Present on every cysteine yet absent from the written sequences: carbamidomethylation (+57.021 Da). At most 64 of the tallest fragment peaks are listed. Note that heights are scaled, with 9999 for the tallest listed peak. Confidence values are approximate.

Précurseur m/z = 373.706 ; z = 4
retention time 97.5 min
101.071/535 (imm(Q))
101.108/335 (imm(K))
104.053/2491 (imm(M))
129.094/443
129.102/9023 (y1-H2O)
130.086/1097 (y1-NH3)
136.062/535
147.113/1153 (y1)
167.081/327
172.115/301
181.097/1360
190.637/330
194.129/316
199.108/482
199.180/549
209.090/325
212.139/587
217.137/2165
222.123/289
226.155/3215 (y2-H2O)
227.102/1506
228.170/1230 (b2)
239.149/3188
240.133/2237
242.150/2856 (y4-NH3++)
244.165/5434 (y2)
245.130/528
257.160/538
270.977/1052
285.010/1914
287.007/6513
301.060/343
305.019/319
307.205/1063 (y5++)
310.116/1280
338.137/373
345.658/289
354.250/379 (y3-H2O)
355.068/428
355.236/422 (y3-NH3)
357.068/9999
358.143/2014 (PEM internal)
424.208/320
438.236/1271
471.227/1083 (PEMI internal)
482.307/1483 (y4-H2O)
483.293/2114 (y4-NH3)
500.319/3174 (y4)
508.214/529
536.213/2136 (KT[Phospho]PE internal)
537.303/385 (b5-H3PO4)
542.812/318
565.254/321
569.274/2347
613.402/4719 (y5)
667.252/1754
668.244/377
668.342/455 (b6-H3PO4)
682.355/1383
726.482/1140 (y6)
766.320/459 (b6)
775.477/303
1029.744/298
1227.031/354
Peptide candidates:
* VKT[Phospho]PEMIIQKPK, very high
Mods: phosphorylation on T3; Calculated monoisotopic mass: 1490.7932 Da; Intensity explained: 50%; Bond coverage: 6 of 11; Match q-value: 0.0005; Source protein: Neuroblast differentiation-associated protein AHNAK (AHNAK, Q09666); Position in protein: 488-499; Species: Homo sapiens; Measured neutral mass: 1490.795 Da; Order not fixed by the main ion series: V1-K2, T3-M6, Q9-K10

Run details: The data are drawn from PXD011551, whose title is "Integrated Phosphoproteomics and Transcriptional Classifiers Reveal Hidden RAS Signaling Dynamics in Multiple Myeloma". Sample organism: Homo sapiens. Conditions of this sample: health: multiple myeloma; strain: AMO-1; extract: phosphopeptide enrichment (Fe3+-IMAC). Cleavage enzyme: trypsin. The instrument in this experiment was Q Exactive Plus; ions were fragmented by HCD.